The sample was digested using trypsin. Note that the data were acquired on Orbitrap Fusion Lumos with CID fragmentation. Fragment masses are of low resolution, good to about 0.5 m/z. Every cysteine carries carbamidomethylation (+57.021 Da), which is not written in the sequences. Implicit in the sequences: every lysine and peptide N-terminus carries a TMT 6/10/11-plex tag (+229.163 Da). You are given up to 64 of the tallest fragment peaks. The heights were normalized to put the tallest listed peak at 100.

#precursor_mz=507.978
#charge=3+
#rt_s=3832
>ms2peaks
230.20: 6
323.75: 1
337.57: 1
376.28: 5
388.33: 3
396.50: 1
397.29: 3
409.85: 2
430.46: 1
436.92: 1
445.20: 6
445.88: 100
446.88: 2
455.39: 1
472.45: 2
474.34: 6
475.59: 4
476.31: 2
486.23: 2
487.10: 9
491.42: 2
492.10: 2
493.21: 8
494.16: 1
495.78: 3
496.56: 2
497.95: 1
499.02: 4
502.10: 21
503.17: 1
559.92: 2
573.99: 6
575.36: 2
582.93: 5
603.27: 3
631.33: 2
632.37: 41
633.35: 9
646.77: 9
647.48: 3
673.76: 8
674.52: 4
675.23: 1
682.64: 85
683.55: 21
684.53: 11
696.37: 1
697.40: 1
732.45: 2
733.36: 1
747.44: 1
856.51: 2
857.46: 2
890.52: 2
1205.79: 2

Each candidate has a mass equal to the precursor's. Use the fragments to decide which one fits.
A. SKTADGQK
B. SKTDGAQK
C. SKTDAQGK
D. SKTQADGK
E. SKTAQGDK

Select B (SKTDGAQK).

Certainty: 0.99
Ion assignments: 376.28 is y(1); 632.37 is y(4); 603.27 is y(7)^2; 388.33 is b(3)^2; 445.88 is b(4)^2; 474.34 is b(5)^2; 573.99 is b(7)^2; 486.23 is y(2)-H2O; 502.10 is precursor-H2O^3; 633.35 is y(4) 13C